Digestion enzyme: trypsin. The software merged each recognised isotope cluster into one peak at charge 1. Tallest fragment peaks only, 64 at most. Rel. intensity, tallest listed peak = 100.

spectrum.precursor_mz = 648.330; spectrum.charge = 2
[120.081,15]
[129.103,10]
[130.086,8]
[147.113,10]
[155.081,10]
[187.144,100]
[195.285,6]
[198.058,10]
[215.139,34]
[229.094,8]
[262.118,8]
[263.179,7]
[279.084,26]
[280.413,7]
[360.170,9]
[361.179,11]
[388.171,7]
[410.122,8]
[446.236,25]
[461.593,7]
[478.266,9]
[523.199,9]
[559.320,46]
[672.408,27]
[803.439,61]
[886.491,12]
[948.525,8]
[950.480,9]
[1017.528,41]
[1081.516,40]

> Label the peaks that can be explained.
{"y1-18": 129.10, "y1-17": 130.09, "y1": 147.11, "a2": 187.14, "b2": 215.14, "internal NN": 229.09, "internal MM(ox)": 279.08, "internal MM(ox)M": 410.12, "y4": 446.24, "y5": 559.32, "y6": 672.41, "y7": 803.44, "y8": 950.48, "y9-64": 1017.53, "y9": 1081.52}

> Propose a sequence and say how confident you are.
TIMM(ox)MIINNAK
Conf.: 95%

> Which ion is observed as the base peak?
The signal at m/z 187.144 corresponds to a2, namely the first 2 residues (TI), charge 1+, minus CO.